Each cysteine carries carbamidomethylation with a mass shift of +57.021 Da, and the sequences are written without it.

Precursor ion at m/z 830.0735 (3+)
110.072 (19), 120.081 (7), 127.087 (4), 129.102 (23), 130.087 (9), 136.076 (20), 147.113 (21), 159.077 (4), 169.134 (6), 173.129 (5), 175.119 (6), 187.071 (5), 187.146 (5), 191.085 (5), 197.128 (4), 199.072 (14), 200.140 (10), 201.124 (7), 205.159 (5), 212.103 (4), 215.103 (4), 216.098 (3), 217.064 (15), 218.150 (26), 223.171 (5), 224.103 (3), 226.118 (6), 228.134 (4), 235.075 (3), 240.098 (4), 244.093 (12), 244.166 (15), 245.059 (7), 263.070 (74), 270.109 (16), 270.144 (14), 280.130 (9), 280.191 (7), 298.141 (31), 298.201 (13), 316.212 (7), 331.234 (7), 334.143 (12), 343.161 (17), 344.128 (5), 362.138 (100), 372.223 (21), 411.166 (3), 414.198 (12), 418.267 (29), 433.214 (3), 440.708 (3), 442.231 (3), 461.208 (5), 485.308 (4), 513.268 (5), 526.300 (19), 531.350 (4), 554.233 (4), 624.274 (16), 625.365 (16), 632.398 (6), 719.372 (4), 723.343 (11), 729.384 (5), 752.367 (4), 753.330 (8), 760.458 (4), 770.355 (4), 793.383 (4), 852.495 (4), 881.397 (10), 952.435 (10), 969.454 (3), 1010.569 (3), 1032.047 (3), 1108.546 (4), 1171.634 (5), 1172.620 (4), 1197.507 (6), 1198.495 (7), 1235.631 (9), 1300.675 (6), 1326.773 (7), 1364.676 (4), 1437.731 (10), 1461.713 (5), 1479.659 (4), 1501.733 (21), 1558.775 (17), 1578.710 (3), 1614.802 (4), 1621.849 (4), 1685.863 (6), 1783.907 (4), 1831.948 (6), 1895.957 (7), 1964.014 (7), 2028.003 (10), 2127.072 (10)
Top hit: M[Oxidation]DVVDQVAIHEAM[Oxidation]EQQTISIAK
Match probability: 99%
PTMs: oxidation on M1 and oxidation on M13
Theoretical neutral mass: 2487.1985 Da
Precursor mass error: +0.1 ppm
Backbone bonds with an ion: 14 of 21
Measured neutral mass: 2487.199 Da
Stretches of unproven order: M1-D2, D5-V7, A8-I9, A12-Q15
Assigned peaks: 110.07 immonium H | 129.10 y1-H2O | 130.09 y1-NH3 | 147.11 y1 | 199.07 b2-CH4SO | 200.14 y2-H2O | 201.12 y2-NH3 | 215.10 internal DV | 216.10 internal DQ-CO | 218.15 y2 | 228.13 internal QV | 235.08 a2 | 244.09 internal DQ | 245.06 b2-H2O | 263.07 b2 | 298.14 b3-CH4SO | 331.23 y3 | 334.14 a3 | 343.16 internal VDQ | 344.13 b3-H2O | 362.14 b3 | 372.22 y7-NH3++ | 414.20 internal DQVA | 418.27 y4 | 433.21 a4 | 442.23 internal VVDQ | 461.21 b4 | 531.35 y5 | 632.40 y6 | 760.46 y7 | 1171.63 y11-CH4SO | 1235.63 y11 | 1300.68 y12-CH4SO | 1364.68 y12 | 1437.73 y13-CH4SO | 1501.73 y13 | 1621.85 y15-CH4SO | 1685.86 y15 | 1895.96 y17-NH3 | 1964.01 y18-CH4SO | 2028.00 y18 | 2127.07 y19

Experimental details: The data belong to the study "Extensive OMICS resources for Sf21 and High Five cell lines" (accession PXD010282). Organisms in this study: Spodoptera frugiperda and Trichoplusia ni. Recorded for this sample: strain: Sf21; material: cells; extract: tryptic peptides, high pH reversed-phase prefractionated; method: MaxQuant Andromeda peak list, HCD FTMS. Proteins were cut into peptides with trypsin. Processing: isotope clusters collapsed and converted to charge 1; other peaks left as measured.